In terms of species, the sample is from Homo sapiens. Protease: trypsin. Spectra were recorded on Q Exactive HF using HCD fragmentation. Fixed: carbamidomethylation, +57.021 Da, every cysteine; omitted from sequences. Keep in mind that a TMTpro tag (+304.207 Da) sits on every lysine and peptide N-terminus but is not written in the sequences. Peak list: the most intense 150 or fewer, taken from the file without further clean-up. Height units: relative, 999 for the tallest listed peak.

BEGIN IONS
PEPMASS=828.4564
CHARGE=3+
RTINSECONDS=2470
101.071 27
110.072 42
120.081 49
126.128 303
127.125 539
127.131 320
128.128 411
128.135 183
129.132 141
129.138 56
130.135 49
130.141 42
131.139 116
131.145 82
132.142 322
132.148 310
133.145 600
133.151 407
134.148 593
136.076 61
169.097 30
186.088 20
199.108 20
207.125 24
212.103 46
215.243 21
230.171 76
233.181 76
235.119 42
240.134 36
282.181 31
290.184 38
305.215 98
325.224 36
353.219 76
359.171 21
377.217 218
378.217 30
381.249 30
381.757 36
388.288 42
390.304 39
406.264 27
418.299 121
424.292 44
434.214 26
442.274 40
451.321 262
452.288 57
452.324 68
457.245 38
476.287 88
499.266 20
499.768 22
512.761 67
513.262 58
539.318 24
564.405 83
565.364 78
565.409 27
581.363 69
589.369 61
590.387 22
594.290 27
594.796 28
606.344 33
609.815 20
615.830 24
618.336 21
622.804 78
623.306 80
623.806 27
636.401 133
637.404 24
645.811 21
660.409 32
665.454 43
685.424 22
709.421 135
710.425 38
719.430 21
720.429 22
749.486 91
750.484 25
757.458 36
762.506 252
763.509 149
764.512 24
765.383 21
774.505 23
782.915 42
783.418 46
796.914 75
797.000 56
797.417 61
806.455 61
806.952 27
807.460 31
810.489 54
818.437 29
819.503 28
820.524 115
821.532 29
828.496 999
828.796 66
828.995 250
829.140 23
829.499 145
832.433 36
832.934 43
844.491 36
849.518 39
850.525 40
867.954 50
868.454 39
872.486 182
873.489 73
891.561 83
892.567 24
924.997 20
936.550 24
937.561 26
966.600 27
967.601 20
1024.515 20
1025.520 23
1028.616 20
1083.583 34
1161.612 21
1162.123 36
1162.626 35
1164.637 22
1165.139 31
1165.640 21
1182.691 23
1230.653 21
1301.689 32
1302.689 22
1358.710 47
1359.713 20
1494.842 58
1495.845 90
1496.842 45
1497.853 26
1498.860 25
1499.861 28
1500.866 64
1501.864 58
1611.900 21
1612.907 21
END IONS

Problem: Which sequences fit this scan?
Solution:
1) LYQYPNFAGPHAALANK (90%)

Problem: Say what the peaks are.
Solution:
| m/z | ion |
|---|---|
| 451.321 | y1 |
| 565.364 | y2 |
| 636.401 | y3 |
| 749.486 | y4 |
| 820.524 | y5 |
| 891.561 | y6 |
| 1028.616 | y7 |
| 1182.691 | y9 |
| 1611.900 | y13 |
| 806.455 | y13(2+) |
| 418.299 | b1 |
| 581.363 | b2 |
| 709.421 | b3 |
| 872.486 | b4 |
| 1083.583 | b6 |
| 1230.653 | b7 |
| 1301.689 | b8 |
| 1358.710 | b9 |
| 796.914 | b11(2+) |
| 832.433 | b12(2+) |
| 867.954 | b13(2+) |
| 390.304 | a1 |
| 844.491 | a4 |
| 359.171 | internal PNF |
| 101.071 | imm(Q) |
| 110.072 | imm(H) |
| 120.081 | imm(F) |
| 136.076 | imm(Y) |
| 305.215 | intact tag |
| 126.128 | reporter |
| 127.125 | reporter |
| 127.131 | reporter |
| 128.128 | reporter |
| 128.135 | reporter |
| 129.132 | reporter |
| 129.138 | reporter |
| 130.135 | reporter |
| 130.141 | reporter |
| 131.139 | reporter |
| 131.145 | reporter |
| 132.142 | reporter |
| 132.148 | reporter |
| 133.145 | reporter |
| 133.151 | reporter |
| 134.148 | reporter |
| 452.324 | y1 M+1 |
| 637.404 | y3 M+1 |
| 710.425 | b3 M+1 |
| 750.484 | y4 M+1 |
| 797.417 | b11(2+) M+1 |
| 806.952 | y13(2+) M+1 |
| 807.460 | y13(2+) M+2 |
| 821.532 | y5 M+1 |
| 832.934 | b12(2+) M+1 |
| 868.454 | b13(2+) M+1 |
| 873.489 | b4 M+1 |
| 892.567 | y6 M+1 |
| 1302.689 | b8 M+1 |
| 1359.713 | b9 M+1 |
| 1612.907 | y13 M+1 |